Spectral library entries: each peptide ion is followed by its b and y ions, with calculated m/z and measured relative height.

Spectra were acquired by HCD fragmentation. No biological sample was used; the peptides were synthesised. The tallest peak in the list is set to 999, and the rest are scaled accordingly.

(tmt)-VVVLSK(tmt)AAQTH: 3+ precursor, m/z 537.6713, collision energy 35
x=156.077; relInt=999; label=y1 / x=257.124; relInt=340; label=y2 / x=329.239; relInt=150; label=b1 / x=385.183; relInt=30; label=y3 / x=428.307; relInt=150; label=b2 / x=456.220; relInt=30; label=y4
x=527.257; relInt=30; label=y5 / x=527.375; relInt=220; label=b3 / x=542.878; relInt=320; label=b6^2 / x=578.397; relInt=470; label=b7^2 / x=592.353; relInt=30; label=y9^2 / x=613.915; relInt=689; label=b8^2
x=640.460; relInt=90; label=b4 / x=641.888; relInt=40; label=y10^2 / x=677.945; relInt=899; label=b9^2 / x=728.469; relInt=549; label=b10^2 / x=971.547; relInt=10; label=y7

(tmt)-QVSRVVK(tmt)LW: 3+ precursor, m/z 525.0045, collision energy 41
x=205.097; relInt=434; label=y1 / x=318.181; relInt=145; label=y2 / x=350.719; relInt=536; label=b4^2 / x=358.229; relInt=999; label=b1 / x=449.787; relInt=116; label=b6^2 / x=457.297; relInt=970; label=b2
x=544.329; relInt=391; label=b3 / x=558.858; relInt=376; label=y7^2 / x=675.439; relInt=724; label=y3 / x=700.430; relInt=319; label=b4 / x=774.508; relInt=579; label=y4 / x=873.576; relInt=290; label=y5
x=898.567; relInt=463; label=b6 / x=1029.677; relInt=145; label=y6

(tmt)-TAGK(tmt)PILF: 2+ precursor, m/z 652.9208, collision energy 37
x=166.086; relInt=20; label=y1 / x=279.170; relInt=60; label=y2 / x=331.218; relInt=230; label=b1 / x=402.255; relInt=140; label=b2 / x=408.771; relInt=589; label=b4^2 / x=457.297; relInt=100; label=b5^2
x=459.276; relInt=70; label=b3 / x=489.307; relInt=70; label=y4 / x=513.839; relInt=999; label=b6^2 / x=570.381; relInt=619; label=b7^2 / x=816.534; relInt=50; label=b4 / x=846.565; relInt=20; label=y5
x=903.586; relInt=60; label=y6 / x=974.624; relInt=90; label=y7

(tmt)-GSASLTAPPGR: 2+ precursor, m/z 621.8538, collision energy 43
x=175.119; relInt=725; label=y1 / x=232.140; relInt=68; label=y2 / x=287.192; relInt=205; label=b1 / x=329.193; relInt=219; label=y3 / x=356.211; relInt=41; label=y7^2 / x=374.224; relInt=315; label=b2
x=426.246; relInt=999; label=y4 / x=445.261; relInt=342; label=b3 / x=497.283; relInt=260; label=y5 / x=532.293; relInt=862; label=b4 / x=598.331; relInt=164; label=y6 / x=645.377; relInt=643; label=b5
x=711.415; relInt=68; label=y7 / x=746.425; relInt=739; label=b6 / x=798.447; relInt=110; label=y8 / x=817.462; relInt=329; label=b7 / x=869.484; relInt=68; label=y9 / x=956.516; relInt=68; label=y10

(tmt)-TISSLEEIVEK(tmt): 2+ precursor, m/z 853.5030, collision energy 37
x=331.218; relInt=969; label=b1 / x=376.276; relInt=939; label=y1 / x=444.302; relInt=539; label=b2 / x=505.318; relInt=689; label=y2 / x=531.334; relInt=390; label=b3 / x=604.387; relInt=609; label=y3
x=618.366; relInt=450; label=b4 / x=717.471; relInt=360; label=y4 / x=731.450; relInt=350; label=b5 / x=846.513; relInt=310; label=y5 / x=860.493; relInt=539; label=b6 / x=975.556; relInt=300; label=y6
x=989.535; relInt=999; label=b7 / x=1088.640; relInt=170; label=y7 / x=1102.619; relInt=509; label=b8 / x=1175.672; relInt=190; label=y8 / x=1201.688; relInt=280; label=b9 / x=1262.704; relInt=320; label=y9
x=1330.730; relInt=200; label=b10 / x=1375.788; relInt=170; label=y10

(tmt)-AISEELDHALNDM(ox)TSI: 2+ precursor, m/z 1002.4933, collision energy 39
x=110.071; relInt=370; label=imm(H) / x=219.134; relInt=20; label=y2 / x=301.207; relInt=140; label=b1 / x=414.291; relInt=120; label=b2 / x=501.323; relInt=70; label=b3 / x=562.793; relInt=420; label=b8^2
x=598.311; relInt=280; label=b9^2 / x=630.366; relInt=120; label=b4 / x=654.854; relInt=50; label=b10^2 / x=711.875; relInt=50; label=b11^2 / x=759.409; relInt=310; label=b5 / x=769.388; relInt=100; label=b12^2
x=842.906; relInt=10; label=b13^2 / x=872.493; relInt=120; label=b6 / x=987.520; relInt=999; label=b7 / x=1124.578; relInt=110; label=b8 / x=1195.616; relInt=50; label=b9 / x=1308.700; relInt=20; label=b10

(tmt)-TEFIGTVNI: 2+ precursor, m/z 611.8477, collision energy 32
x=132.102; relInt=100; label=y1 / x=246.145; relInt=659; label=y2 / x=331.218; relInt=40; label=b1 / x=345.213; relInt=50; label=y3 / x=460.260; relInt=170; label=b2 / x=607.329; relInt=809; label=b3
x=720.413; relInt=719; label=b4 / x=777.434; relInt=639; label=b5 / x=878.482; relInt=999; label=b6 / x=977.551; relInt=370; label=b7 / x=1091.593; relInt=170; label=b8

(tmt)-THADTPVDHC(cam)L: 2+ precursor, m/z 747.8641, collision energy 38
x=292.133; relInt=354; label=y2 / x=331.218; relInt=177; label=b1 / x=378.198; relInt=145; label=b5^2 / x=426.724; relInt=48; label=b6^2 / x=429.191; relInt=354; label=y3 / x=468.277; relInt=210; label=b2
x=476.258; relInt=81; label=b7^2 / x=533.772; relInt=370; label=b8^2 / x=539.314; relInt=145; label=b3 / x=544.218; relInt=129; label=y4 / x=602.301; relInt=274; label=b9^2 / x=643.287; relInt=32; label=y5
x=654.341; relInt=999; label=b4 / x=682.317; relInt=161; label=b10^2 / x=740.340; relInt=129; label=y6 / x=755.389; relInt=532; label=b5 / x=841.387; relInt=97; label=y7 / x=852.441; relInt=113; label=b6
x=951.510; relInt=210; label=b7 / x=956.414; relInt=48; label=y8 / x=1066.537; relInt=935; label=b8 / x=1164.510; relInt=48; label=y10 / x=1203.596; relInt=32; label=b9

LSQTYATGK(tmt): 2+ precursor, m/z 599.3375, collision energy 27
x=201.123; relInt=30; label=b2 / x=329.182; relInt=70; label=b3 / x=376.276; relInt=90; label=y1 / x=430.230; relInt=170; label=b4 / x=433.297; relInt=559; label=y2 / x=499.279; relInt=110; label=y7^2
x=534.345; relInt=669; label=y3 / x=542.795; relInt=20; label=y8^2 / x=593.293; relInt=110; label=b5 / x=605.382; relInt=999; label=y4 / x=664.330; relInt=40; label=b6 / x=765.378; relInt=20; label=b7
x=768.445; relInt=430; label=y5 / x=869.493; relInt=280; label=y6

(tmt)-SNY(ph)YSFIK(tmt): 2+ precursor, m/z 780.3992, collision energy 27
x=317.202; relInt=330; label=b1 / x=376.276; relInt=999; label=y1 / x=431.245; relInt=90; label=b2 / x=489.360; relInt=290; label=y2 / x=636.428; relInt=150; label=y3 / x=674.275; relInt=150; label=b3
x=723.460; relInt=180; label=y4 / x=837.338; relInt=120; label=b4 / x=886.524; relInt=170; label=y5 / x=924.370; relInt=110; label=b5 / x=1071.439; relInt=110; label=b6 / x=1184.523; relInt=420; label=b7
x=1243.596; relInt=200; label=y7